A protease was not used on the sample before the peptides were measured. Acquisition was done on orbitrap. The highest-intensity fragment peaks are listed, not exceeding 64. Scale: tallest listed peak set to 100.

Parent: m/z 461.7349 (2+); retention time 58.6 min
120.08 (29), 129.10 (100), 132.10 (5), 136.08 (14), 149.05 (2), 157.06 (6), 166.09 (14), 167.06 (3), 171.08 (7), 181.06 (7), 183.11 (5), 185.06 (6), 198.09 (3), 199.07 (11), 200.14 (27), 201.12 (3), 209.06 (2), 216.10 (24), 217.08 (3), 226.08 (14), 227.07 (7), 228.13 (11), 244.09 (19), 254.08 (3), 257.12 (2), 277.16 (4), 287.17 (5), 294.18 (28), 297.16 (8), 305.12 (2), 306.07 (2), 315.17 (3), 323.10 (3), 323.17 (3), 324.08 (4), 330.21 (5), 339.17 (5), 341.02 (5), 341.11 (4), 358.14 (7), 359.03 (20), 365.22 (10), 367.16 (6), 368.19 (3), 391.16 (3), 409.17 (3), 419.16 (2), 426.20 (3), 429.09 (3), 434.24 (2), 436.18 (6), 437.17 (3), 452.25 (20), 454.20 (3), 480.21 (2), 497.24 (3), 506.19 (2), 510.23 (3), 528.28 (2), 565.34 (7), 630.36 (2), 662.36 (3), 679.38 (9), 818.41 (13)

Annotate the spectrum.
120.08 (imm(F)) | 166.09 (y1) | 216.10 (a2) | 226.08 (b2-H2O) | 227.07 (b2-NH3) | 244.09 (b2) | 277.16 (y2-NH3) | 287.17 (int SAK) | 294.18 (y2) | 297.16 (int NLS-H2O) | 315.17 (int NLS) | 341.11 (b3-NH3) | 358.14 (b3) | 365.22 (y3) | 434.24 (y4-H2O) | 452.25 (y4) | 454.20 (b4-NH3) | 565.34 (y5) | 662.36 (y6-NH3) | 679.38 (y6)

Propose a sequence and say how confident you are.
NENLSAKF
P(correct): 0.99
Also possible: nothing close

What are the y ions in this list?
y1, y2, y3, y4, y5 and y6.

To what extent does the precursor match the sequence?
The theoretical m/z is 461.7351, which gives an error of -0.4 ppm.